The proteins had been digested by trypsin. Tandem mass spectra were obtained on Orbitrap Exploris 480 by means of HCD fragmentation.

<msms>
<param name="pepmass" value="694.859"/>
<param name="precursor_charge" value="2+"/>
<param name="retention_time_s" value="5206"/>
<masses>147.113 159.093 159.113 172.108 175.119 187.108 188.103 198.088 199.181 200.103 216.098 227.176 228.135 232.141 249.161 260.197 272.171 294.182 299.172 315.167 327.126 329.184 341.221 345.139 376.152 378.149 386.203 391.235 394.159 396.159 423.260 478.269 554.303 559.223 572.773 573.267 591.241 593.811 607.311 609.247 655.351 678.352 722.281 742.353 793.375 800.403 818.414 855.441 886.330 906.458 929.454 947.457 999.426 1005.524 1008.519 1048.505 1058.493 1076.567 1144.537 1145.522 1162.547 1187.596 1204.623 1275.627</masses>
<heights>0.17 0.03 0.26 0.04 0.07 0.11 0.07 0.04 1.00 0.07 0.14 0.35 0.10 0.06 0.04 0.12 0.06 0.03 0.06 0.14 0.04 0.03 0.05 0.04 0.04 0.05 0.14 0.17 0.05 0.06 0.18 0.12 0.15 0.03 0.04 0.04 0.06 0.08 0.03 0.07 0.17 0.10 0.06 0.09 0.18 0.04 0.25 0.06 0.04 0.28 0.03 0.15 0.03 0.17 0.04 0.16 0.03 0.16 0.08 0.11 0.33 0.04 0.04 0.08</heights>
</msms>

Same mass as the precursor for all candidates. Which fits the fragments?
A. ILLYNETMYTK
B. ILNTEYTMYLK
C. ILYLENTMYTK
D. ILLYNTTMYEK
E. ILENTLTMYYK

The answer is B, ILNTEYTMYLK.

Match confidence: 0.99
Assigned peaks: a2 199.181; b2 227.176; y9 1162.547; y6 818.414; y3 423.260; y5 655.351; y1 147.113; y8 1048.505; y7 947.457; y4 554.303; int. NT 216.098; y2 260.197; y9-NH3 1145.522; int. LN 228.135; y10 1275.627; y9-H2O 1144.537; int. NT-CO 188.103; int. YTM 396.159; b3 341.221; int. TEY 394.159; int. YTM-H2O 378.149; int. NTE 345.139; int. NT-H2O 198.088; y9-H2O++ 572.773; y9-NH3++ 573.267; int. TEY-H2O 376.152; y6-H2O 800.403; int. YTMY 559.223; int. LNT 329.184; y7-H2O 929.454